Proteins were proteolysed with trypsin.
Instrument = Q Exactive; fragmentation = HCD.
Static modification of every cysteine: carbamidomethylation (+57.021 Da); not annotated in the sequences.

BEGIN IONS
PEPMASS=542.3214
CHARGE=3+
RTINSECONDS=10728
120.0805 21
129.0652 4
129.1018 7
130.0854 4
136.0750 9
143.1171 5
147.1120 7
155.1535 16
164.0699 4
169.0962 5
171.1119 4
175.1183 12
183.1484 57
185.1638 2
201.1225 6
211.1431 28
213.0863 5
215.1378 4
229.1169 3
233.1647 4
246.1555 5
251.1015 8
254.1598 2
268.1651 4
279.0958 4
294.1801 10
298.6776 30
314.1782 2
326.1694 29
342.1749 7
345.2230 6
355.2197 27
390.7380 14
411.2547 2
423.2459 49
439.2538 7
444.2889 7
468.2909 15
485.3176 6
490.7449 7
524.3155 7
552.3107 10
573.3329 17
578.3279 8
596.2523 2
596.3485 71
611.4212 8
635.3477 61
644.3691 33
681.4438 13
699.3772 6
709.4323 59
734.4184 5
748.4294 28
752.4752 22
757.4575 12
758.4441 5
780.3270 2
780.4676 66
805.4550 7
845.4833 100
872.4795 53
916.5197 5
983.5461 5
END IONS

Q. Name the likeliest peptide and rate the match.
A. RPTIQLAPLGGGGLFK
Confidence: near certain

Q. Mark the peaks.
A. 845.4833 (y9); 596.3485 (b5); 780.4676 (b7); 635.3477 (y7); 709.4323 (b6); 183.1484 (internal PL-CO); 423.2459 (y9++); 298.6776 (b5++); 211.1431 (internal PL); 748.4294 (y8); 355.2197 (b6++); 752.4752 (a7); 120.0805 (Imm-F); 468.2909 (b4); 390.7380 (b7++); 294.1801 (y2); 578.3279 (y6); 129.1018 (y1-H2O); 147.1120 (y1); 524.3155 (b10++); 143.1171 (internal LG-CO); 916.5197 (y10); 169.0962 (internal AP); 215.1378 (internal TI); 130.0854 (y1-NH3); 171.1119 (internal LG); 268.1651 (internal PLG); 254.1598 (b2)